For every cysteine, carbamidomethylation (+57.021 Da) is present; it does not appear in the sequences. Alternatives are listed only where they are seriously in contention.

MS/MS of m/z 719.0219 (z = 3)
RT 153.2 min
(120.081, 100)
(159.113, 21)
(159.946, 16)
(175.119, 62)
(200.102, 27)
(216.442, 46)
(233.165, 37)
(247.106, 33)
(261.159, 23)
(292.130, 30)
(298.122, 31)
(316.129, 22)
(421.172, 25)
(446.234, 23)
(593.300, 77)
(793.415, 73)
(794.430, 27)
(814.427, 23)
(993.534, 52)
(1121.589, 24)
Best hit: QYEPMSVAQQSLSLFAAER
How sure: 90%
PTMs: none; Calculated mass: 2154.0416 Da; Precursor mass error: +1.1 ppm; Cleavages seen: 8 of 18; Source protein: ATP synthase subunit alpha (atpA, B4F0E5); Protein positions: 435-453; Neutral mass: 2154.044 Da; Order not shown by the fragments: Q1-Y2, P4-Q9, S11-L12, S13-L14, A16-E18
Explained peaks: imm. F (120.081); y1 (175.119); int(AQ) (200.102); int(LF-CO) (233.165); int(LF) (261.159); b2 (292.130); int(PMS-H2O) (298.122); int(PMS) (316.129); b3 (421.172); y4 (446.234); y5 (593.300); y7 (793.415); y9 (993.534); y10 (1121.589)

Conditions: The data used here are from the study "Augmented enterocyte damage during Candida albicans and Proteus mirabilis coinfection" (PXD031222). The study covers Candida albicans and Proteus mirabilis HI4320. Sample details: strain: HI4320; medium: KBM cell culture medium; treatment: none (unconditioned medium); time: 5 h. Protease for the digest: trypsin. The experiment used Q Exactive HF as its mass spectrometer.